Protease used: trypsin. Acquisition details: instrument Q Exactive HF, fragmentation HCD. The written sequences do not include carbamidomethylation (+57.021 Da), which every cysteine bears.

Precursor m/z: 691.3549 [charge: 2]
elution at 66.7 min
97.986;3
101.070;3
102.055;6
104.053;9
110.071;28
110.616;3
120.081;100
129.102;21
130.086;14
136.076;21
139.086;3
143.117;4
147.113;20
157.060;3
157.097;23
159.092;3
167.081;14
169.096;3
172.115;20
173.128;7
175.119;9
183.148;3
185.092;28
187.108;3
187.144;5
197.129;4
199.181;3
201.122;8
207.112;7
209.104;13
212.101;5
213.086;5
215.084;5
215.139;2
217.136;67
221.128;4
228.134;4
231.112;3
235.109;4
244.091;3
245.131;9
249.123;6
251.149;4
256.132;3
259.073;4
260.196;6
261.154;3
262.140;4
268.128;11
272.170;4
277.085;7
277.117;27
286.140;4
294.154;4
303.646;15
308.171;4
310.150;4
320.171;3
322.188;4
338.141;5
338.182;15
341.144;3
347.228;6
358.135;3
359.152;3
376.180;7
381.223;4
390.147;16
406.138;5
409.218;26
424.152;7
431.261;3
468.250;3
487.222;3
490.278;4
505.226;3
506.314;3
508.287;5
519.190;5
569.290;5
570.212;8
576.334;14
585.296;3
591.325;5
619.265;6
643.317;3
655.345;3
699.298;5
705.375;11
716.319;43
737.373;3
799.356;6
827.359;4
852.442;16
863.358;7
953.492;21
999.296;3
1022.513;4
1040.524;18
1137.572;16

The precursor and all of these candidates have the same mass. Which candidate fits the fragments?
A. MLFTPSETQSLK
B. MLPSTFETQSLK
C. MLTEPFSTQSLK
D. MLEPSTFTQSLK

MLPSTFETQSLK, candidate B. b and y ions matched to peaks: 8 for A, 11 for B, 7 for C and 7 for D.

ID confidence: 99%
Peak annotations: 147.113 y1 | 260.196 y2 | 347.228 y3 | 576.334 y5 | 705.375 y6 | 852.442 y7 | 953.492 y8 | 1040.524 y9 | 1137.572 y10 | 569.290 y10^2+ | 245.131 b2 | 129.102 y1-H2O | 130.086 y1-NH3 | 1022.513 y9-H2O | 217.136 a2 | 268.128 int PST-H2O | 286.140 int PST | 341.144 int ETQ-H2O | 359.152 int ETQ | 101.070 imm(Q) | 102.055 imm(E) | 104.053 imm(M) | 120.081 imm(F)